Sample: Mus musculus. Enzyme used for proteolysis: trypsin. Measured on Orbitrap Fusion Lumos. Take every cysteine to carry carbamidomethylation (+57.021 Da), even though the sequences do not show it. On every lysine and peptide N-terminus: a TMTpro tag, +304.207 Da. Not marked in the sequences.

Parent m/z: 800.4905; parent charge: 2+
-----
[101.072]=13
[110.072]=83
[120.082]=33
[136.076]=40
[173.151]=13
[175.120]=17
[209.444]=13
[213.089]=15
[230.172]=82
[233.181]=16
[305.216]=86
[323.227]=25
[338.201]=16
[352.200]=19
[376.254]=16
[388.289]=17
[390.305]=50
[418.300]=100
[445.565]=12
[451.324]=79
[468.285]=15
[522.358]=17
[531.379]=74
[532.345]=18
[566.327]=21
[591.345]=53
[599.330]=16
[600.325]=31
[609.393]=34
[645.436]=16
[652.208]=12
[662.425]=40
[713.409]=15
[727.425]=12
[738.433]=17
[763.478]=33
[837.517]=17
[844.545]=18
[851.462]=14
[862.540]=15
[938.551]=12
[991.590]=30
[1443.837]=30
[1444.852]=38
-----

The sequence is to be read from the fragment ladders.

Precursor m/z = 800.4905, charge = 2+, neutral mass = 1598.966 Da.

y ladder, starting at 19.018 for water plus a proton, read from the C-terminus:
y1 451.324: +432.306 = K(+304.21)
y2 522.358: +71.034 = A
y3 609.393: +87.035 = S
y4 738.433: +129.040 = E
y6 938.551: +200.118 = a gap, perhaps L/I + S, or T + V
End of the y ladder to MH+: 661.42 = a gap that this step does not resolve

b ladder, starting at 1.007 for a proton, read from the N-terminus:
b1 418.300: +417.293 = L/I with the terminal +304.21
b2 531.379: +113.079 = L/I
b3 662.425: +131.046 = M
b4 763.478: +101.053 = T
b5 862.540: +99.062 = V
b6 991.590: +129.050 = E
Last b ion to MH+ minus water: 590.37 = a gap that this step does not resolve

The spectrum is assigned to LLMTVESAK, calculated mass 1598.956 Da. The ladders do not distinguish L from I.

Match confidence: very high, 99%
Fragment annotation: 451.324 y1; 522.358 y2; 609.393 y3; 738.433 y4; 938.551 y6; 418.300 b1; 531.379 b2; 662.425 b3; 763.478 b4; 862.540 b5; 991.590 b6; 390.305 a1; 305.216 cleaved tag